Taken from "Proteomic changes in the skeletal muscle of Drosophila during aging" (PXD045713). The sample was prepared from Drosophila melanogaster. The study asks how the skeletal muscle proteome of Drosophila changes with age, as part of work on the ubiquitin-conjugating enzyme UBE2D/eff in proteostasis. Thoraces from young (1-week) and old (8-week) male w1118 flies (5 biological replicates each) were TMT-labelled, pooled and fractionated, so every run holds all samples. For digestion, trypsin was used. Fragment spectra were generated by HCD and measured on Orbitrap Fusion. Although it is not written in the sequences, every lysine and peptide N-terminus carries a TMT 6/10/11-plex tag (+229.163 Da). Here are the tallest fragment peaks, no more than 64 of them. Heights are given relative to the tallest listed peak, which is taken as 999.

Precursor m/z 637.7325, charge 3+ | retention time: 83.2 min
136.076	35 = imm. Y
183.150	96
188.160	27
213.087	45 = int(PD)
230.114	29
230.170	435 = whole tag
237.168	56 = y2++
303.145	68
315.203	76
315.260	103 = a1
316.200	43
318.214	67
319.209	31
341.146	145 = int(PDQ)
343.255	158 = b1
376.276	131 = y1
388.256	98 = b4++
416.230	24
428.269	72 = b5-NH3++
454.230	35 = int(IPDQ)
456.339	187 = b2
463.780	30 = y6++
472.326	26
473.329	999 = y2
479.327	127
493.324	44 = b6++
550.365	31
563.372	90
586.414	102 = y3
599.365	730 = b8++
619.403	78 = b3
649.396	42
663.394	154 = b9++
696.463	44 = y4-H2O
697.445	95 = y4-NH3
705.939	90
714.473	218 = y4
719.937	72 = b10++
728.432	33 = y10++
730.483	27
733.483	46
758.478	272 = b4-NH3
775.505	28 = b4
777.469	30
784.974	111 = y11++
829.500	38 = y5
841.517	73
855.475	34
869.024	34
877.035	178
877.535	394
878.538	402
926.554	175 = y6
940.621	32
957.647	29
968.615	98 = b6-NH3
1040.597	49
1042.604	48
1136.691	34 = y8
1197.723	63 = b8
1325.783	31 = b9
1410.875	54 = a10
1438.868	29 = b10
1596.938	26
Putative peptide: ILYRPIPDQLPK
Estimated confidence: very strong
Calculated mass: 1910.1759 Da; Bond coverage: 10 of 11; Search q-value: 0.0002; Residues the ladder does not order: P5-I6